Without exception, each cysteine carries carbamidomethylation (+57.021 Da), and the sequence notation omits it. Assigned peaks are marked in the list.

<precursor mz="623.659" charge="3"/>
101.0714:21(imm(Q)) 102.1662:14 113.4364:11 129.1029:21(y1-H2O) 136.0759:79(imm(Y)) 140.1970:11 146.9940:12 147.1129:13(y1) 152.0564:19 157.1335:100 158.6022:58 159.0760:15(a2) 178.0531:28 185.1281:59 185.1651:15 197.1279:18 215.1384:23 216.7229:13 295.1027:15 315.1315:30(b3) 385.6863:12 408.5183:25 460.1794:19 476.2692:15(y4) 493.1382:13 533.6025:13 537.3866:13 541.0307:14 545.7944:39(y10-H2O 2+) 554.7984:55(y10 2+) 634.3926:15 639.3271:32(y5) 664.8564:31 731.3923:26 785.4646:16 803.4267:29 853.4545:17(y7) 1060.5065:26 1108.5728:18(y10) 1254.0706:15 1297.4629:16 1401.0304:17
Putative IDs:
  GEQVLAYPGTTLYSLEK [0.90]
Monoisotopic mass: 1867.9567 Da | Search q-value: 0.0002 | From protein: Quinone-dependent D-lactate dehydrogenase (dld, P06149) | Position in protein: 113-129 | Protein's organism: Escherichia coli | Precursor neutral mass: 1867.955 Da | Order not fixed by the main ion series: G1-Q3, V4-Y7, P8-T10, T11-L12, S14-E16

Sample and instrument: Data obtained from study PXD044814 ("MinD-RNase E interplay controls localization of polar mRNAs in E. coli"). Material from Escherichia coli was analysed. Experimental condition: strain: chi1488 (minicell-producing); material: minicells (cell poles); extract: anti-GFP pull-down of MS2-GFP-bound RNA, on-bead tryptic digest. Protease used: trypsin. For these measurements the instrument was Q Exactive Plus. Charge deconvolution was applied to those fragments whose charge was readable.